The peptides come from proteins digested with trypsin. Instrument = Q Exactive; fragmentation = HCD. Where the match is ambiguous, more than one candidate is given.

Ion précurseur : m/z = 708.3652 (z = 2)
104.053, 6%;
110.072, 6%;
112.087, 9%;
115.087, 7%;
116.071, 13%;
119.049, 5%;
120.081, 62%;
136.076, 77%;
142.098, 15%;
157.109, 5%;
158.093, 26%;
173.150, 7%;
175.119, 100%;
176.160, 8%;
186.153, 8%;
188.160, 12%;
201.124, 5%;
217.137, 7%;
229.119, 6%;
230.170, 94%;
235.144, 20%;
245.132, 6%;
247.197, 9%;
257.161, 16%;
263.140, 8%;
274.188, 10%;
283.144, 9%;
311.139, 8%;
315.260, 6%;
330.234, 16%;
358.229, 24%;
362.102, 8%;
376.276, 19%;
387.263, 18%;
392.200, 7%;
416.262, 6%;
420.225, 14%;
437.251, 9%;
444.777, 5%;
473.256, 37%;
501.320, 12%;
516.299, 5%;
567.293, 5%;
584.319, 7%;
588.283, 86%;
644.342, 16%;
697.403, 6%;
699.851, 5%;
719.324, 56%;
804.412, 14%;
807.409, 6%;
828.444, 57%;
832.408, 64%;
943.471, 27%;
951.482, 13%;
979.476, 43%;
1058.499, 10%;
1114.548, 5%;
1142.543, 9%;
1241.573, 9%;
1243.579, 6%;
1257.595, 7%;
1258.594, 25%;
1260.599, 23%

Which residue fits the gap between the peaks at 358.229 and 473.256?
The match is aspartate (D): gap 115.027, residue mass 115.027.

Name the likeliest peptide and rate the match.
#1 [+229.1629]-QDDMLFYVR: almost certain

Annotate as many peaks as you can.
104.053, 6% imm M;
110.072, 6% none;
112.087, 9% imm R-NH3;
115.087, 7% none;
116.071, 13% none;
119.049, 5% none;
120.081, 62% imm F;
136.076, 77% imm Y;
142.098, 15% none;
157.109, 5% y1-H2O;
158.093, 26% y1-NH3;
173.150, 7% none;
175.119, 100% y1;
176.160, 8% none;
186.153, 8% none;
188.160, 12% none;
201.124, 5% none;
217.137, 7% internal ML-CO;
229.119, 6% none;
230.170, 94% cleaved tag;
235.144, 20% internal YV-CO;
245.132, 6% internal ML;
247.197, 9% none;
257.161, 16% y2-NH3;
263.140, 8% internal YV;
274.188, 10% y2;
283.144, 9% internal FY-CO;
311.139, 8% internal FY;
315.260, 6% none;
330.234, 16% a1;
358.229, 24% b1;
362.102, 8% internal DDM;
376.276, 19% none;
387.263, 18% none;
392.200, 7% internal MLF;
416.262, 6% none;
420.225, 14% y3-NH3;
437.251, 9% y3;
444.777, 5% none;
473.256, 37% b2;
501.320, 12% none;
516.299, 5% none;
567.293, 5% y4-NH3;
584.319, 7% y4;
588.283, 86% b3;
644.342, 16% none;
697.403, 6% y5;
699.851, 5% p-NH3 2+;
719.324, 56% b4;
804.412, 14% a5;
807.409, 6% none;
828.444, 57% y6;
832.408, 64% b5;
943.471, 27% y7;
951.482, 13% a6;
979.476, 43% b6;
1058.499, 10% y8;
1114.548, 5% a7;
1142.543, 9% b7;
1241.573, 9% none;
1243.579, 6% none;
1257.595, 7% none;
1258.594, 25% none;
1260.599, 23% none

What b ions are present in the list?
b1, b2, b3, b4, b5, b6 and b7.

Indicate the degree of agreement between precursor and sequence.
The computed m/z is 708.3632; the error is therefore +2.9 ppm.